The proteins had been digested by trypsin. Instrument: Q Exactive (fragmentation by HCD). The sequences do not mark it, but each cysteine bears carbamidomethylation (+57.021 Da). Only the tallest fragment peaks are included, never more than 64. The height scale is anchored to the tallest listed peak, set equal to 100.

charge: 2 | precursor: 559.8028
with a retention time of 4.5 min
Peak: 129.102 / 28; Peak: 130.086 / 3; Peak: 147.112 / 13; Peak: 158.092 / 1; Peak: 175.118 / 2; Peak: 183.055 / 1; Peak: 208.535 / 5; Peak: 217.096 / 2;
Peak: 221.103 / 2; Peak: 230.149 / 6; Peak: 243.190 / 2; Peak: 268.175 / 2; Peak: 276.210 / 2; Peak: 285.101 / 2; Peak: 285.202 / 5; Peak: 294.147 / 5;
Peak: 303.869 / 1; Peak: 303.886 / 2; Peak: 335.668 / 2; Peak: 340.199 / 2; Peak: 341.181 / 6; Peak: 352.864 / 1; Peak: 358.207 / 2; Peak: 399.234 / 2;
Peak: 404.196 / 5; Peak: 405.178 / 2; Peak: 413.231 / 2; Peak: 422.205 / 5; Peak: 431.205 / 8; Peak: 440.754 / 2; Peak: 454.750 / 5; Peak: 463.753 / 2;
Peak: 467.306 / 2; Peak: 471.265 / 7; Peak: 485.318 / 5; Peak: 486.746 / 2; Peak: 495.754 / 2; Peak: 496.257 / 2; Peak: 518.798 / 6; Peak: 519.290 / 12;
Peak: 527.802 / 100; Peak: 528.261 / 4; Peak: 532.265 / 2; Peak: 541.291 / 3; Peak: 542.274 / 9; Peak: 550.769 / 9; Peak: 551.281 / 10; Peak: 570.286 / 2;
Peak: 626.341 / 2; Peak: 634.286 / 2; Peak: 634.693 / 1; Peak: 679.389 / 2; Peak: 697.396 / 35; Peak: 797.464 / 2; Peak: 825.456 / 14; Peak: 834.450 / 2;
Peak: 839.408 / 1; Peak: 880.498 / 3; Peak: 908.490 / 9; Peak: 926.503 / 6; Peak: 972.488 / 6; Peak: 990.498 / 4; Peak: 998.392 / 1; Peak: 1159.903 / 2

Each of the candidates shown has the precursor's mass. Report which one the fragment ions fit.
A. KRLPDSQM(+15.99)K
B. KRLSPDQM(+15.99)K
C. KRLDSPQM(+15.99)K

Choice B, KRLSPDQM(+15.99)K. For the b and y ions, the match counts are 11 for A, 13 for B and 11 for C.

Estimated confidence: confident
Fragment annotation:
| m/z | ion |
|---|---|
| 129.102 | y1-H2O |
| 130.086 | y1-NH3 |
| 147.112 | y1 |
| 230.149 | y2-CH4SO |
| 268.175 | b2-NH3 |
| 285.202 | b2 |
| 294.147 | y2 |
| 340.199 | b6-H2O++ |
| 358.207 | y3-CH4SO |
| 404.196 | y3-H2O |
| 405.178 | y3-NH3 |
| 413.231 | b7++ |
| 422.205 | y3 |
| 463.753 | y8-CH4SO++ |
| 467.306 | b4-H2O |
| 485.318 | b4 |
| 486.746 | b8++ |
| 495.754 | y8++ |
| 496.257 | y8++ iso1 |
| 527.802 | p-CH4SO++ |
| 570.286 | y5-CH4SO |
| 634.286 | y5 |
| 679.389 | b6-H2O |
| 697.396 | b6 |
| 797.464 | a7 |
| 825.456 | b7 |
| 908.490 | b8-CH4SO |
| 926.503 | y8-CH4SO |
| 972.488 | b8 |
| 990.498 | y8 |